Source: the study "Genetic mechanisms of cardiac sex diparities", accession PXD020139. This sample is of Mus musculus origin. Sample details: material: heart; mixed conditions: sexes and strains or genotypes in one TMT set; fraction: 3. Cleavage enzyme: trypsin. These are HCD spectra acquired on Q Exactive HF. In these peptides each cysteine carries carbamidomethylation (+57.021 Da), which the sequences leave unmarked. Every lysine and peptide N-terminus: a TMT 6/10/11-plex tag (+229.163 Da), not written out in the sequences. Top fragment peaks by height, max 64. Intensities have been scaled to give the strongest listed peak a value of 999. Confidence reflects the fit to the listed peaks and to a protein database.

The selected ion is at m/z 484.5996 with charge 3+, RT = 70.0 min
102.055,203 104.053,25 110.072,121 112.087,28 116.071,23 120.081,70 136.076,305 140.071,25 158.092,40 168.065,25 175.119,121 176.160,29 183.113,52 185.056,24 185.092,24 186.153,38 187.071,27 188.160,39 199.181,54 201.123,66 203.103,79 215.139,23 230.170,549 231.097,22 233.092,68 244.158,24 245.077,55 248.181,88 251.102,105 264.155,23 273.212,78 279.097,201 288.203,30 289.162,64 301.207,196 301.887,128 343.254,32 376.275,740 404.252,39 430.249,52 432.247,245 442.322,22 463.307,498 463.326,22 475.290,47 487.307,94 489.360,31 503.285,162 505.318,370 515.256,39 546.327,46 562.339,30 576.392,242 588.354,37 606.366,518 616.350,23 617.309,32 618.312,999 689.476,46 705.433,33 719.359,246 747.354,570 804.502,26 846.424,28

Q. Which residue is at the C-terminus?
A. Lysine (K).

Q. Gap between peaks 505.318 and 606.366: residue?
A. Subtraction gives 101.048, which matches the residue mass of threonine (T) (101.048).

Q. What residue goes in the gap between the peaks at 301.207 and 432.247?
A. Observed difference: 131.040. Matching residue: methionine (M). Residue mass: 131.040.

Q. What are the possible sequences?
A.
- AMADEVTEK | firm, 99%

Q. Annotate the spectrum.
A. 618.31 b4+, 376.28 y1+, 747.35 b5+, 230.17 cleaved tag, 606.37 y3+, 505.32 y2+, 719.36 a5+, 432.25 b2+, 102.06 Imm-E, 301.21 b1+, 503.29 b3+, 487.31 y2-H2O+, 203.10 internal TE-CO, 273.21 a1+, 201.12 internal VT, 245.08 internal DE, 183.11 internal VT-H2O, 475.29 a3+, 404.25 a2+, 588.35 y3-H2O+, 705.43 y4+, 846.42 b6+, 187.07 internal AD, 104.05 Imm-M, 244.16 y2-H2O++, 231.10 internal TE

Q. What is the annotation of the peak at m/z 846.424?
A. The signal at m/z 846.424 corresponds to b6+, namely the first 6 residues (AMADEV), charge 1+.

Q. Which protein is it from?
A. Caveolin-1 (Cav1, P49817), residues 31 to 39.

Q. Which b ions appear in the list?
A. b1, b2, b3, b4, b5 and b6.